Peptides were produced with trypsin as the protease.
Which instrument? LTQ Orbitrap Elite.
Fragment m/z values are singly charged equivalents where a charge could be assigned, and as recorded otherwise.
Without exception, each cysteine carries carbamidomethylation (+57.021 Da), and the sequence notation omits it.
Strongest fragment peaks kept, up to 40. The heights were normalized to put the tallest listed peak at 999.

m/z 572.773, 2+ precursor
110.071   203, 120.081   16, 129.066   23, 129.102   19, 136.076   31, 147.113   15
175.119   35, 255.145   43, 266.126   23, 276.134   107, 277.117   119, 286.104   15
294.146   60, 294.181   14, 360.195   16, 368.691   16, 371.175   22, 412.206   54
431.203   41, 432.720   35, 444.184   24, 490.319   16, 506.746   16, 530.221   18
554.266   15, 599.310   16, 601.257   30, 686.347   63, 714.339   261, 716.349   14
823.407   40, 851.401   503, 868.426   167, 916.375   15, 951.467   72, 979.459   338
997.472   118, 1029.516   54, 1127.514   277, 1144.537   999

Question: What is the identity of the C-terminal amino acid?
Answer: The residue is phenylalanine (F).

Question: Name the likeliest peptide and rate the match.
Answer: DREEALHQF - 99%

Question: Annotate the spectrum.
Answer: 294.146 is y(2), 431.203 is y(3), 1029.516 is y(8), 530.221 is b(4), 601.257 is b(5), 714.339 is b(6), 851.401 is b(7), 979.459 is b(8), 276.134 is y(2)-H2O, 277.117 is y(2)-NH3, 506.746 is y(8)-NH3++, 686.347 is a(6), 823.407 is a(7), 951.467 is a(8), 1144.537 is prec, 266.126 is int. HQ, 110.071 is imm. H, 120.081 is imm. F

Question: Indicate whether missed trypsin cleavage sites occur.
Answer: 1 left uncut: after R2.

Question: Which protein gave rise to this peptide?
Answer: ATP-dependent RNA helicase DDX3X (DDX3X, O00571), residues 479 to 487; the same sequence is also encoded elsewhere (other genes: 1).